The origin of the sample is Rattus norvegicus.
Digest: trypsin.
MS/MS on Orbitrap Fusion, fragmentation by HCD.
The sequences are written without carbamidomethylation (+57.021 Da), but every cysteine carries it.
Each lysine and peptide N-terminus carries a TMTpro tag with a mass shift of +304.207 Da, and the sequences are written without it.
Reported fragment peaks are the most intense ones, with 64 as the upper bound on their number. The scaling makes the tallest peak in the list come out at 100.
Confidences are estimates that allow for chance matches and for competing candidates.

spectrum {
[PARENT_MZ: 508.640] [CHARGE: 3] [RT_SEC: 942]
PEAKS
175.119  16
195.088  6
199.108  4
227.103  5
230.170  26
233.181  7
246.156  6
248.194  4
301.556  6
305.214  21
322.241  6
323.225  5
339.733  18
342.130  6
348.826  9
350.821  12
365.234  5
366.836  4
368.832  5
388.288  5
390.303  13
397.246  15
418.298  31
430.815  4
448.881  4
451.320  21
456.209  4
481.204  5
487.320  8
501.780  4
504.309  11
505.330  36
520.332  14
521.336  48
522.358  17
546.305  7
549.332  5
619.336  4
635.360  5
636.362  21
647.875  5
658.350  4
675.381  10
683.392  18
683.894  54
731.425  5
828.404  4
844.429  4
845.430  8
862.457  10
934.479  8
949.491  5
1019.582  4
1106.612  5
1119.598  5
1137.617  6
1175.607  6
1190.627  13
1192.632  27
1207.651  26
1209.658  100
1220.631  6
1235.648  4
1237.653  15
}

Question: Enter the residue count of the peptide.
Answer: It has 8 residues.

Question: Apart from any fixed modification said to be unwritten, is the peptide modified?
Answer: Modifications to report: none.

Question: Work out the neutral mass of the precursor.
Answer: That works out to 1522.898 Da: (m/z − 1.00728) × 3.

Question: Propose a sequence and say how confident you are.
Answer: LSPEDRAK - confident, 99%

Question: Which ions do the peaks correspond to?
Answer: 305.214: cleaved tag, 339.733: y3++, 342.130: PED internal, 390.303: a1, 397.246: y4++, 418.298: b1, 451.320: y1, 487.320: b2-H2O, 501.780: b6++, 505.330: b2, 522.358: y2, 731.425: b4, 1019.582: y6, 1106.612: y7